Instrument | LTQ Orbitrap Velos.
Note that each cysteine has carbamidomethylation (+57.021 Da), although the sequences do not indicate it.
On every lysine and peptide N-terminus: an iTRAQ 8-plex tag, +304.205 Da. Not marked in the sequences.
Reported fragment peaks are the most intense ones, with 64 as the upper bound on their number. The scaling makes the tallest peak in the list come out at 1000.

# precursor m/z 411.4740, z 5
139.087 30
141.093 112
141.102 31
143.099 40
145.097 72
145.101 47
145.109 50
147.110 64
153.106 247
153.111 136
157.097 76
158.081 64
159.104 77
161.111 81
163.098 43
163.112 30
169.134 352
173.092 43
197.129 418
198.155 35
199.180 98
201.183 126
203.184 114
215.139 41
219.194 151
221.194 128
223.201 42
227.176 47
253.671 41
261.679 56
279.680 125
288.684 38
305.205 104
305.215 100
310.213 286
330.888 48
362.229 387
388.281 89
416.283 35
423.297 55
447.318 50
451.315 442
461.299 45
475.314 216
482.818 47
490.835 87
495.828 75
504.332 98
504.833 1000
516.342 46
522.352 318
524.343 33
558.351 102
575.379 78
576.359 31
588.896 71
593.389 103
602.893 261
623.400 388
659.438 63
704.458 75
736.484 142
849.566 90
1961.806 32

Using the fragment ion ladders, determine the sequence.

Precursor neutral mass is 2052.334 Da (m/z 411.4740, charge state 5+).

Reading the y ions from the C-terminus, with water plus a proton (19.018) as the start:
y1 451.315: +432.297 = K(+304.21)
y2 522.352: +71.037 = A
y3 623.400: +101.048 = T
y4 736.484: +113.084 = L/I
y5 849.566: +113.082 = L/I
Last y -> MH+ (whole peptide): 1203.77 = a gap (residues unknown)

b series, read from the N-terminus, starting from a proton (1.007):
b1 362.229: +361.222 = G with the terminal +304.21
b2 475.314: +113.085 = L/I
b3 576.359: +101.045 = T

Between the cleavages of b 576.359 and y 849.566, by the precursor mass: 628.42 = a gap (residues unknown)

Partial sequence: GLT[628.42]LLTAK. L = Leu or Ile.

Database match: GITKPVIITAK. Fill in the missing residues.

628.42: K(+304.21)PV, 628.422 by calculation
Peptide mass: 2052.344 Da (calculated).

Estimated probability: 0.99
Peak labels: 145.097 -> int TA-CO; 169.134 -> int PV-CO; 173.092 -> int TA; 197.129 -> int PV; 199.180 -> int II-CO; 215.139 -> int IT; 227.176 -> int II; 261.679 -> y2 2+; 305.215 -> intact tag; 310.213 -> int PVI; 362.229 -> b1; 416.283 -> y5-H2O 2+; 423.297 -> int PVII; 447.318 -> a2; 451.315 -> y1; 475.314 -> b2; 495.828 -> b4-H2O 2+; 504.833 -> b4 2+; 522.352 -> y2; 524.343 -> int PVIIT; 558.351 -> b3-H2O; 576.359 -> b3; 602.893 -> b6 2+; 623.400 -> y3; 659.438 -> b7 2+; 736.484 -> y4; 849.566 -> y5